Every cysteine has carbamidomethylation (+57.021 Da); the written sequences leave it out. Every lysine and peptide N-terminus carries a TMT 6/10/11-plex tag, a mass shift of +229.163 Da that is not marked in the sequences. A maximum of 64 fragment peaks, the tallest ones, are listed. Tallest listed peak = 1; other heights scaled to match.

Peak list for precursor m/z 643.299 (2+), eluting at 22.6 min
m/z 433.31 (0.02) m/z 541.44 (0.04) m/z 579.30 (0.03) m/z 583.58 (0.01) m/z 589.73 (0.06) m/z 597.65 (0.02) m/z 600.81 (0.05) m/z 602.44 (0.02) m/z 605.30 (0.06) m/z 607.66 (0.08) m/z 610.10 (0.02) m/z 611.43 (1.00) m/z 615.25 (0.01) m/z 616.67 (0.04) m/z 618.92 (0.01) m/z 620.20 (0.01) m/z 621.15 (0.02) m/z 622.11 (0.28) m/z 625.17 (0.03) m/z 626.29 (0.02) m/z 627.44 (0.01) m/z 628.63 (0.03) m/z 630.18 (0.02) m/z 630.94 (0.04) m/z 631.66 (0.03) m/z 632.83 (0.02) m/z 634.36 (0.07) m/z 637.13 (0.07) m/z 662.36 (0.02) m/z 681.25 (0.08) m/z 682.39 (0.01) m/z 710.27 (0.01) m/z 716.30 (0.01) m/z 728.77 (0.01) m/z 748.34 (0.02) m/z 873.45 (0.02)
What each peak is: [(681.25, "y6"), (605.30, "b3 +M[+15.9949]ID"), (634.36, "parent-H2O(2+)"), (682.39, "y6 iso1")]
ID: M[+15.9949]IDMGSACR (confidence 60%)
Measured neutral mass: 1284.583 Da

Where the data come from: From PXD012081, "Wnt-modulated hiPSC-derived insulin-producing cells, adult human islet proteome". Sample origin: Homo sapiens. Sample conditions: run type: fraction series; material: hiPSC-derived pancreatic endocrine cells and adult pancreatic islets (mixed in TMT pool); extract: basic pH reversed-phase peptide fraction. Digestion of the proteins employed trypsin. For these measurements the instrument was Orbitrap Fusion and fragmentation was done by CID. Fragment tolerance: 0.5 m/z.